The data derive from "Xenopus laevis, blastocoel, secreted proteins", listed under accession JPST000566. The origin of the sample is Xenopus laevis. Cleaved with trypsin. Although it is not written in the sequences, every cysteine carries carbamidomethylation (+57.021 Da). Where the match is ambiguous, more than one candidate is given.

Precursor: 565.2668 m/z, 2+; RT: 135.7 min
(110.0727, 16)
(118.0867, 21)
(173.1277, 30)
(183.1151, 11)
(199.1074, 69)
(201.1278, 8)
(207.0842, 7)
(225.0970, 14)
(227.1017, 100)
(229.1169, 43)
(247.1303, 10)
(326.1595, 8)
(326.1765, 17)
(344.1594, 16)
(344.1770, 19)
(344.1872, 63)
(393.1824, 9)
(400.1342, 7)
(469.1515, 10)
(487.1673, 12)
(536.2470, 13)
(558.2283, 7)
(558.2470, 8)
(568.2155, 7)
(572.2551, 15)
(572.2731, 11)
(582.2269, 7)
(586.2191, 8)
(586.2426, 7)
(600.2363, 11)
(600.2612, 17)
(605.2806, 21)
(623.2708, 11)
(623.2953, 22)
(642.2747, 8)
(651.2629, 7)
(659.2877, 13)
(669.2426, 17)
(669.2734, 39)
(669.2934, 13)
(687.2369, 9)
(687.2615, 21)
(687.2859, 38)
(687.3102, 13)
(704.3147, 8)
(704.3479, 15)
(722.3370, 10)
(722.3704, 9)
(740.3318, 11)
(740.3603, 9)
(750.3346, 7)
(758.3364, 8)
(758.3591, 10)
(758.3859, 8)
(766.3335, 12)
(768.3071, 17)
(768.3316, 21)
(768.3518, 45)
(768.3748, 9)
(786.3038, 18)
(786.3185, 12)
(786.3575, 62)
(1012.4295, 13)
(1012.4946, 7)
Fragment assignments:
118.09: y1
247.13: y2
344.18: y3
201.13: b2
600.24: b5
687.29: b6
786.36: b7
1012.43: b9
229.12: y2-18
326.18: y3-18
183.12: b2-18
536.25: b5-64
582.23: b5-18
669.27: b6-18
768.33: b7-18
173.13: a2
572.26: a5
659.29: a6
758.36: a7
400.13: M(+15.99)DH internal
487.17: M(+15.99)DHS internal
110.07: H immonium
Proposed sequence: SLM(+15.99)DHSVPEV
Confidence: almost certain, 98%
Close rivals: none found
Precursor error: +6.1 ppm; Backbone bonds with an ion: 6 of 9; Stretches of unproven order: S1-L2, M3-H5